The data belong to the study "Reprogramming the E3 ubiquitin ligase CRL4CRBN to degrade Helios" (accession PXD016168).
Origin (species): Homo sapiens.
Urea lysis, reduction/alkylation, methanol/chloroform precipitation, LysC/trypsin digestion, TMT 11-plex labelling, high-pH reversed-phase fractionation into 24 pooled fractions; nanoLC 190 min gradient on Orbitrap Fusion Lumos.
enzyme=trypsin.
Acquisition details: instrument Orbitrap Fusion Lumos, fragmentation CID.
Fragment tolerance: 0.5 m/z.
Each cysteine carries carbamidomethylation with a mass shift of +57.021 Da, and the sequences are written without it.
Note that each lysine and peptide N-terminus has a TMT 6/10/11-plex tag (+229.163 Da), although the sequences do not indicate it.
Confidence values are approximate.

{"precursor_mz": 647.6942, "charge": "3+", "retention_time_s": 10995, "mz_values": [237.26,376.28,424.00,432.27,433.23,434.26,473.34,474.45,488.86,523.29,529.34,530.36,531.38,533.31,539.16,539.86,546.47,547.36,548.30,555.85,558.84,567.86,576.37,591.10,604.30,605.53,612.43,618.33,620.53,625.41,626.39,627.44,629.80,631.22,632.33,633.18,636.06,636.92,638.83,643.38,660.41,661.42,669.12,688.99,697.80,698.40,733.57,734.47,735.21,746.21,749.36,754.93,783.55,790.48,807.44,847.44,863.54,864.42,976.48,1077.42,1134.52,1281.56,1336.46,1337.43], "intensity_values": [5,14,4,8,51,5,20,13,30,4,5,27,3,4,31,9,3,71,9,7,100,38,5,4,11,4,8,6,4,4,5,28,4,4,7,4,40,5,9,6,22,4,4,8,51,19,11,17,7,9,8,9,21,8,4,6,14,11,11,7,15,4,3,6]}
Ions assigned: 558.84 (b(8)-H2O++); 547.36 (y(3)+); 697.80 (b(10)++); 433.23 (y(2)+); 567.86 (b(8)++); 539.16 (b(7)++); 488.86 (b(6)++); 530.36 (b(7)-H2O++ or y(3)-NH3+); 660.41 (y(4)+); 783.55 (b(12)++); 1134.52 (b(8)+); 376.28 (y(1)+); 863.54 (b(5)+); 976.48 (b(6)+); 548.30 (y(3)+ 13C); 754.93 (b(11)++); 539.86 (y(8)++); 749.36 (b(4)+); 790.48 (y(5)-NH3+); 688.99 (b(10)-H2O++); 1077.42 (b(7)+); 632.33 (b(9)-H2O++); 618.33 (b(3)-H2O+); 643.38 (y(4)-NH3+); 847.44 (y(6)-NH3+); 529.34 (y(3)-H2O+); 434.26 (y(2)+ 13C); 661.42 (y(4)+ 13C); 1281.56 (b(9)+); 807.44 (y(5)+)
Leading candidate: M(+15.99)MQINLTGFLNGK, probability 0.75; or MM(+15.99)QINLTGFLNGK, probability 0.25
The doubt is over which residue is modified.
Source protein: Serine/arginine repetitive matrix protein 1 (SRRM1, Q8IYB3)
Protein positions: 84-96
Organism: Homo sapiens
Neutral mass: 1940.061 Da